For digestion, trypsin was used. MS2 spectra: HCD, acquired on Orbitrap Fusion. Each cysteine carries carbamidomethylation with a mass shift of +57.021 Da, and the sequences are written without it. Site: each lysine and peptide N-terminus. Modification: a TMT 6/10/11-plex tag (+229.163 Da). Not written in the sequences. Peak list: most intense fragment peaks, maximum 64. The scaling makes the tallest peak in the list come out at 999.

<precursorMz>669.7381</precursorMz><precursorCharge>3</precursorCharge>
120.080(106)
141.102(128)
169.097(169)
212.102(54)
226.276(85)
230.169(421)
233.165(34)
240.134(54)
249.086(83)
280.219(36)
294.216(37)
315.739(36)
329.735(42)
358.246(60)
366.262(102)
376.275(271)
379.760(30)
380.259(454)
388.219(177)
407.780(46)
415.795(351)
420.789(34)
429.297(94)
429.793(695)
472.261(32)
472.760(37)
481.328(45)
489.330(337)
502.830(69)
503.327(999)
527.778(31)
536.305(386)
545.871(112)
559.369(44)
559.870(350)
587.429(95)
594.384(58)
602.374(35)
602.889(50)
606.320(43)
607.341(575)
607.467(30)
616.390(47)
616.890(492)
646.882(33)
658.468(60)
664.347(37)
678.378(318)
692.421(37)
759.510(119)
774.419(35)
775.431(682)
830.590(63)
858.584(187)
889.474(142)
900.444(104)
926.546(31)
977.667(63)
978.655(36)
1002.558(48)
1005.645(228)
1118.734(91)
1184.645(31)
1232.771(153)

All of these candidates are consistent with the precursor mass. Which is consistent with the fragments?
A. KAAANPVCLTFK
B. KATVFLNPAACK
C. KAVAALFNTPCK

Answer B: KATVFLNPAACK.

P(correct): 99%
Matched peaks: 376.275 -> y1, 536.305 -> y2, 607.341 -> y3, 678.378 -> y4, 775.431 -> y5, 388.219 -> y5(2+), 889.474 -> y6, 1002.558 -> y7, 587.429 -> b1, 294.216 -> b1(2+), 658.468 -> b2, 329.735 -> b2(2+), 759.510 -> b3, 380.259 -> b3(2+), 858.584 -> b4, 429.793 -> b4(2+), 1005.645 -> b5, 503.327 -> b5(2+), 1118.734 -> b6, 559.870 -> b6(2+), 1232.771 -> b7, 616.890 -> b7(2+), 420.789 -> b4-H2O(2+), 692.421 -> b9-NH3(2+), 141.102 -> internal PA-CO, 169.097 -> internal PA, 212.102 -> internal NP, 240.134 -> internal PAA, 120.080 -> imm. F, 230.169 -> tag ion